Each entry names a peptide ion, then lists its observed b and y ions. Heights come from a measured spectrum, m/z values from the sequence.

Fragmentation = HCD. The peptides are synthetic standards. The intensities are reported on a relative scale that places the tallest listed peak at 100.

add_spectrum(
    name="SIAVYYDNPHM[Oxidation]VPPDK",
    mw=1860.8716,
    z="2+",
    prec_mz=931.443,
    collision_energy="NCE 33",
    mass_to_charge=[147.113, 201.123, 262.140, 272.160, 359.193, 371.229, 456.245, 936.461, 1050.504, 1160.537, 1165.531, 1307.573, 1328.594, 1491.657],
    abundance=[11, 65, 4, 100, 21, 20, 89, 14, 6, 5, 11, 8, 19, 14],
    annotation=["y1", "b2", "y2", "b3", "y3", "b4", "y4", "y8", "y9", "b10", "y10", "b11", "y11", "y12"]
)

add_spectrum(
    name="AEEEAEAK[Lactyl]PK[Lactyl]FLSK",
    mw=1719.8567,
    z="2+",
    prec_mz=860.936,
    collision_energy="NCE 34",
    mass_to_charge=[147.113, 201.087, 234.145, 330.130, 347.229, 530.209, 791.466, 991.582, 1062.619, 1191.662, 1262.699],
    abundance=[48, 49, 17, 42, 18, 15, 100, 39, 30, 18, 26],
    annotation=["y1", "b2", "y2", "b3", "y3", "b5", "y6", "y7", "y8", "y9", "y10"]
)

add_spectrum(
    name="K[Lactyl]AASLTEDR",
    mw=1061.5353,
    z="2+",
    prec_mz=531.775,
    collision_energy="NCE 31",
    mass_to_charge=[175.119, 272.160, 290.146, 343.198, 419.188, 430.230, 520.236, 543.314, 633.320, 644.361, 720.352, 791.389, 862.427],
    abundance=[52, 48, 9, 35, 5, 9, 18, 2, 14, 1, 41, 100, 51],
    annotation=["y1", "b2", "y2", "b3", "y3", "b4", "y4", "b5", "y5", "b6", "y6", "y7", "y8"]
)

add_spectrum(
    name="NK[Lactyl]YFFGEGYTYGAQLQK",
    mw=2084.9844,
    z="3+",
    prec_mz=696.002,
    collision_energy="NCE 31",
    mass_to_charge=[147.113, 275.171, 294.179, 313.153, 315.166, 388.255, 404.222, 415.198, 478.230, 479.719, 536.277, 587.351, 625.298, 644.373, 731.354, 750.328, 807.436, 829.388, 886.420, 908.484, 1015.452, 1128.568],
    abundance=[24, 1, 1, 6, 15, 4, 4, 3, 10, 4, 1, 3, 5, 17, 100, 3, 14, 5, 5, 15, 5, 1],
    annotation=["y1", "y2", "y5^2", "b4^2", "b2", "y3", "y7^2", "b6^2", "b3", "b7^2", "y9^2", "y5", "b4", "y6", "y13^2", "b12^2", "y7", "b6", "y15^2", "y8", "b8", "y10"]
)

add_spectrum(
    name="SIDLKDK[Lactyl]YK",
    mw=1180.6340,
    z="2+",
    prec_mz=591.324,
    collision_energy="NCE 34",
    mass_to_charge=[147.113, 201.123, 310.176, 316.150, 377.211, 429.234, 433.753, 491.266, 510.292, 547.808, 557.329, 625.319, 672.356, 753.414, 866.498, 872.472, 981.525, 1035.536],
    abundance=[17, 43, 11, 53, 10, 3, 18, 30, 26, 9, 3, 44, 20, 45, 34, 4, 100, 3],
    annotation=["y1", "b2", "y2", "b3", "y5^2", "b4", "y6^2", "y7^2", "y3", "y8^2", "b5", "y4", "b6", "y5", "y6", "b7", "y7", "b8"]
)

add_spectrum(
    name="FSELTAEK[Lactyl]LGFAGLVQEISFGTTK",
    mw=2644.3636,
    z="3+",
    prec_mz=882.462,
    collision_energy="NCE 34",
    mass_to_charge=[147.113, 248.160, 349.208, 364.150, 406.230, 477.234, 553.298, 640.330, 753.414, 1010.515, 1109.584, 1279.689, 1350.726],
    abundance=[40, 41, 26, 24, 59, 16, 67, 97, 65, 100, 75, 42, 28],
    annotation=["y1", "y2", "y3", "b3", "y4", "b4", "y5", "y6", "y7", "y9", "y10", "y12", "y13"]
)

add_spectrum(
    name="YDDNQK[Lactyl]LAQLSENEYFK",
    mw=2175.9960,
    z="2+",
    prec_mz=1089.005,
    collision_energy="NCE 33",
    mass_to_charge=[147.113, 279.098, 294.181, 394.124, 457.245, 508.167, 586.287, 636.226, 700.330, 829.373, 836.342, 916.405, 1029.489, 1157.547, 1228.584, 1341.668],
    abundance=[27, 19, 35, 13, 39, 29, 28, 36, 28, 14, 17, 55, 32, 34, 100, 66],
    annotation=["y1", "b2", "y2", "b3", "y3", "b4", "y4", "b5", "y5", "y6", "b6", "y7", "y8", "y9", "y10", "y11"]
)

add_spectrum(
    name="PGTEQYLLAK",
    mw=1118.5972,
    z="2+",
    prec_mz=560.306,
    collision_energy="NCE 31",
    mass_to_charge=[147.113, 155.081, 218.150, 256.129, 331.234, 368.224, 385.172, 444.318, 513.230, 607.381, 676.294, 735.440, 789.378, 864.483, 902.462, 965.530, 973.499, 1022.552],
    abundance=[100, 54, 69, 21, 24, 3, 15, 10, 20, 15, 28, 17, 35, 15, 8, 15, 1, 38],
    annotation=["y1", "b2", "y2", "b3", "y3", "y6^2", "b4", "y4", "b5", "y5", "b6", "y6", "b7", "y7", "b8", "y8", "b9", "y9"]
)

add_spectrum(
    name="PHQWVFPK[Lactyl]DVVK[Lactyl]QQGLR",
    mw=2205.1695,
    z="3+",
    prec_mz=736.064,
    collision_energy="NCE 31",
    mass_to_charge=[175.119, 235.119, 275.132, 288.203, 301.174, 345.224, 363.178, 398.200, 401.233, 450.767, 473.283, 500.301, 549.257, 601.342, 604.298, 648.325, 653.833, 703.367, 706.399, 779.933, 795.394, 801.458, 867.454, 892.446, 900.526, 986.536, 999.595, 1092.562, 1114.621, 1207.589, 1306.658, 1314.738, 1405.726, 1411.790],
    abundance=[96, 71, 2, 10, 18, 40, 25, 6, 11, 20, 29, 6, 19, 81, 31, 62, 9, 1, 44, 10, 86, 100, 3, 1, 93, 2, 32, 10, 47, 20, 1, 8, 4, 22],
    annotation=["y1", "b2", "b4^2", "y2", "y5^2", "y3", "b3", "b6^2", "y6^2", "y7^2", "y4", "y8^2", "b4", "y5", "b9^2", "b5", "b10^2", "b11^2", "y11^2", "y12^2", "b6", "y6", "b13^2", "b7", "y7", "y15^2", "y8", "b8", "y9", "b9", "b10", "y10", "b11", "y11"]
)

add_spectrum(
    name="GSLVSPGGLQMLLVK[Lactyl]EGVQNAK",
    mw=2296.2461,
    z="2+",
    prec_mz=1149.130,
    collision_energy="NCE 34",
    mass_to_charge=[147.113, 218.150, 258.145, 460.251, 616.341, 945.500, 1157.652],
    abundance=[69, 49, 100, 43, 42, 91, 74],
    annotation=["y1", "y2", "b3", "y4", "y6", "y8", "y10"]
)